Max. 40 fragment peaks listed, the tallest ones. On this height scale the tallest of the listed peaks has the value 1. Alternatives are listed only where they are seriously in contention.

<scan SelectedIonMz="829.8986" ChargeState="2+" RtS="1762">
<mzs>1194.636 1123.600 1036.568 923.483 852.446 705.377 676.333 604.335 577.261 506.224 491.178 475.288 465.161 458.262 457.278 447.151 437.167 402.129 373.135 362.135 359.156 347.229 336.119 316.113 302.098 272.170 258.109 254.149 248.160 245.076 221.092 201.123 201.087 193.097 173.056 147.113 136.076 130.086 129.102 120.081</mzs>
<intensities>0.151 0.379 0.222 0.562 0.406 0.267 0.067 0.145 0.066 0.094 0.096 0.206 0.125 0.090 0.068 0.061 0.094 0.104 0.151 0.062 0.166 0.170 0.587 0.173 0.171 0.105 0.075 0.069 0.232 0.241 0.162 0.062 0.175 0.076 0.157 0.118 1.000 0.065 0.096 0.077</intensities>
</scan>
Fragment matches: 147.113 [y1 +K] | 248.160 [y2 +T] | 347.229 [y3 +V] | 475.288 [y4 +Q] | 604.335 [y5 +E] | 705.377 [y6 +T] | 852.446 [y7 +F] | 923.483 [y8 +A] | 1036.568 [y9 +L] | 1123.600 [y10 +S] | 1194.636 [y11 +A] | 221.092 [b2 +YG] | 336.119 [b3 +D] | 465.161 [b4 +E] | 129.102 [y1-18] | 130.086 [y1-17] | 457.278 [y4-18] | 458.262 [y4-17] | 447.151 [b4-18] | 193.097 [a2] | 437.167 [a4] | 173.056 [internal GD] | 201.087 [internal EA] | 201.123 [internal SL] | 245.076 [internal DE] | 258.109 [internal EQ] | 302.098 [internal GDE] | 316.113 [internal DEA] | 359.156 [internal TEQ] | 373.135 [internal GDEA] | 506.224 [internal FTEQ] | 120.081 [imm F] | 136.076 [imm Y]
Top hit: YGDEASLAFTEQVTK
ID confidence: confident
Next best: none in contention
Monoisotopic mass: 1657.7835 Da | Error: -0.5 ppm | Bonds covered: 13 of 14 | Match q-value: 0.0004 | Source protein: Vitamin B12-dependent ribonucleotide reductase (A1356_12790, A0A291IHY7) | Protein positions: 414-428

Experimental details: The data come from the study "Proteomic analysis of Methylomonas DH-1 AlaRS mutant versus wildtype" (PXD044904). Taxon: Methylomonas sp. Cell lysate proteins (100 µg) in TEAB reduced with DTT, alkylated with IAA, trypsin-digested, desalted on Oasis HLB; nanoLC on PepMap C18 50 cm, 130 min gradient; Q Exactive Plus positive mode, data-dependent top 12. Sample details: strain: DH-1; material: cells; medium: nitrate mineral salts medium with 20% methane. The proteins had been digested by trypsin. Data were collected with HCD fragmentation on Q Exactive Plus.